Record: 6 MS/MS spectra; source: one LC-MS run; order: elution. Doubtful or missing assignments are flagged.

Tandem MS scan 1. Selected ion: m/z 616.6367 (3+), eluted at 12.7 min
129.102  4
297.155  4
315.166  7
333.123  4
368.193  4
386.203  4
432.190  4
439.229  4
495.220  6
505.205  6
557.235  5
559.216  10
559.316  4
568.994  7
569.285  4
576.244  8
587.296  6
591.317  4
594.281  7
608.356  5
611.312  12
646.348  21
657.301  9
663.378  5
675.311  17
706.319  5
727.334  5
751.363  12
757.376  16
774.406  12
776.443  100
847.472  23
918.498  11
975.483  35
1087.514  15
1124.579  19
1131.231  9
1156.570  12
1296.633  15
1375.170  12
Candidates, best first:
- SGVNM[Oxidation]AVPTGGSQSNIQGK - fairly confident
Formula: C74H126N24O29S
Calculated monoisotopic mass: 1846.8843 Da
Error: +2.1 ppm
Intensity explained: 37%
Ions assigned: 559.316 -> y5+, 646.348 -> y6+, 774.406 -> y7+, 975.483 -> y10+, 587.296 -> y12++, 505.205 -> b5+, 576.244 -> b6+, 675.311 -> b7+, 129.102 -> y1-H2O+, 315.166 -> y3-NH3+, 757.376 -> y7-NH3+, 559.216 -> b6-NH3+, 611.312 -> b7-CH4SO+, 657.301 -> b7-H2O+, 333.123 -> int(NM[Oxidation]A), 432.190 -> int(VNM[Oxidation]A)

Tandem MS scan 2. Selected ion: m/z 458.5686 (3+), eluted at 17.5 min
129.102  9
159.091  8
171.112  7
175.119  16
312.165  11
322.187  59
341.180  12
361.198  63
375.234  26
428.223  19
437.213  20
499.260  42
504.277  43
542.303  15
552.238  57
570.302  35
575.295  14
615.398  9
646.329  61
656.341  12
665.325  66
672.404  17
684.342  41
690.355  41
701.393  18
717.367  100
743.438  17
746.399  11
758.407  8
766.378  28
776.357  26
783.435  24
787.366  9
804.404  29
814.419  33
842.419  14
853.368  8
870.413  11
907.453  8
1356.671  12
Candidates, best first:
- RAAEAANWESLR - confident
Formula: C58H92N20O19
Calculated monoisotopic mass: 1372.6848 Da
Error: -0.6 ppm
Intensity explained: 31%
Ions assigned: 175.119 -> y1+, 375.234 -> y3+, 504.277 -> y4+, 690.355 -> y5+, 804.404 -> y6+, 428.223 -> b4+, 499.260 -> b5+, 570.302 -> b6+, 684.342 -> b7+, 870.413 -> b8+, 787.366 -> y6-NH3+, 542.303 -> a6+, 159.091 -> immonium W

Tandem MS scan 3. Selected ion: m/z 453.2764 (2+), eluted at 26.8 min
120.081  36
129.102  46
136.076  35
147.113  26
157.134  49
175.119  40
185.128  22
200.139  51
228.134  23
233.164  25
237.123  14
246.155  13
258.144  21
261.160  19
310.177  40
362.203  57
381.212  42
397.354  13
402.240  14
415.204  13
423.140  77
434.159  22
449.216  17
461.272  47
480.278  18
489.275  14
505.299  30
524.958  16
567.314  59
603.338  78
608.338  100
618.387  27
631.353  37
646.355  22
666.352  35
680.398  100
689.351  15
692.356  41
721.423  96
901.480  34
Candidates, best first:
- AIIFVNTK - confident
Formula: C43H72N10O11
Calculated monoisotopic mass: 904.5382 Da
Error: +0.0 ppm
Intensity explained: 32%
Ions assigned: 147.113 -> y1+, 362.203 -> y3+, 461.272 -> y4+, 608.338 -> y5+, 721.423 -> y6+, 185.128 -> b2+, 129.102 -> y1-H2O+, 157.134 -> a2+, 120.081 -> immonium F

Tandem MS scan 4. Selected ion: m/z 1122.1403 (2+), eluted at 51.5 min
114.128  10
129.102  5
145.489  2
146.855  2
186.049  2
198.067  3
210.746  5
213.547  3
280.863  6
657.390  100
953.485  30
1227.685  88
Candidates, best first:
- IVKDFTAQIQTLDIPGEVKK - tentative
Ions assigned: 657.390 -> y6+, 1227.685 -> y11+, 129.102 -> y1-H2O+

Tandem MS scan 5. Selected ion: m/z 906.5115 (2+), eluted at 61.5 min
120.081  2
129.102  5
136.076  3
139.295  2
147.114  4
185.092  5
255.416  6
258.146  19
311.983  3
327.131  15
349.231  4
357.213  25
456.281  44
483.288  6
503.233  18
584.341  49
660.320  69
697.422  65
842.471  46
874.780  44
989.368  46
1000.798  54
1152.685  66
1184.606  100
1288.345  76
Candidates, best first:
- SGIVVIDKGALVPDNTTI - tentative
Ions assigned: 660.320 -> y6+, 258.146 -> b3+, 357.213 -> b4+, 456.281 -> b5+, 327.131 -> int(PDN)

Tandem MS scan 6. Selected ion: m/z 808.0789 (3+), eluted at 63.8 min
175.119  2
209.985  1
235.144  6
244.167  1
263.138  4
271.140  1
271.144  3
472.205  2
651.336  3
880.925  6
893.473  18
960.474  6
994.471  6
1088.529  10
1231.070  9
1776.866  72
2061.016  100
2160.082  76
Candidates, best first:
- VYVGNLPSGIREEDLETEFVR - fairly confident
Formula: C107H168N28O36
Calculated monoisotopic mass: 2421.2176 Da
Error: -1.1 ppm
Intensity explained: 87%
Ions assigned: 175.119 -> y1+, 651.336 -> y5+, 893.473 -> y7+, 1776.866 -> y15+, 2061.016 -> y18+, 2160.082 -> y19+, 263.138 -> b2+, 235.144 -> a2+, 271.140 -> int(VGN)

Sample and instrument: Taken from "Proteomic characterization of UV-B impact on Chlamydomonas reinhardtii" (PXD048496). Taxonomy: Chlamydomonas reinhardtii. Cells disrupted with glass beads; membrane-enriched pellet solubilized in SDS/Laemmli, stacked in NuPAGE gel, in-gel trypsin digestion; nanoLC-MS/MS on a C18 column with 120-min gradient, Q Exactive HF, label-free. Recorded for this sample: material: cells, membrane-enriched pellet; treatment: UV-B; time: 16 h; medium: High Salt Medium. The digestion used trypsin. Note that the instrument was Q Exactive HF.